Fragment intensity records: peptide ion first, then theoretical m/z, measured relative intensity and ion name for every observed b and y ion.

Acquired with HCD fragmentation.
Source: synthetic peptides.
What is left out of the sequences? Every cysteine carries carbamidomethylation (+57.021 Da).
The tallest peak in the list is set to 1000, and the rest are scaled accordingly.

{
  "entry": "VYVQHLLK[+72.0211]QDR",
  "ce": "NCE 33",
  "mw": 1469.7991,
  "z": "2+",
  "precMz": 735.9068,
  "ions": {"175.119": [999, "y1+"],"263.139": [897, "b2+"],"290.146": [122, "y2+"],"362.207": [395, "b3+"],"418.204": [146, "y3+"],"491.277": [295, "y7++"],"604.841": [223, "y9++"],"618.321": [283, "y4+"],"627.325": [128, "b5+"],"686.373": [182, "y10++"],"731.405": [541, "y5+"],"740.409": [138, "b6+"],"844.489": [676, "y6+"],"981.548": [1000, "y7+"],"1109.606": [483, "y8+"],"1208.675": [275, "y9+"]}
}

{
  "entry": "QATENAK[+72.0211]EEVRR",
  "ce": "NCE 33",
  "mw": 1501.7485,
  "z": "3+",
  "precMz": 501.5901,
  "ions": {"166.114": [3, "y2++"],"175.119": [187, "y1+"],"200.103": [48, "b2+"],"215.648": [79, "y3++"],"280.169": [49, "y4++"],"301.151": [10, "b3+"],"331.220": [8, "y2+"],"344.690": [73, "y5++"],"430.193": [3, "b4+"],"430.288": [40, "y3+"],"444.749": [181, "y6++"],"480.267": [390, "y7++"],"537.289": [883, "y8++"],"544.236": [24, "b5+"],"559.331": [36, "y4+"],"601.810": [506, "y9++"],"652.334": [1000, "y10++"],"664.826": [42, "b11++"],"687.852": [293, "y11++"],"815.389": [5, "b7+"],"888.490": [15, "y6+"],"959.527": [7, "y7+"],"1073.570": [5, "y8+"]}
}

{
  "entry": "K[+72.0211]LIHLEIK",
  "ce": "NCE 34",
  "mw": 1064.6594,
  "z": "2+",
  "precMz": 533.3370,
  "ions": {"147.113": [695, "y1+"],"260.197": [654, "y2+"],"314.207": [430, "b2+"],"320.195": [63, "y5++"],"339.221": [56, "b5++"],"376.737": [40, "y6++"],"389.239": [127, "y3+"],"403.742": [173, "b6++"],"427.292": [246, "b3+"],"433.279": [41, "y7++"],"502.324": [355, "y4+"],"564.350": [315, "b4+"],"639.382": [647, "y5+"],"677.434": [287, "b5+"],"752.466": [934, "y6+"],"806.477": [1000, "b6+"],"865.551": [339, "y7+"],"919.561": [196, "b7+"]}
}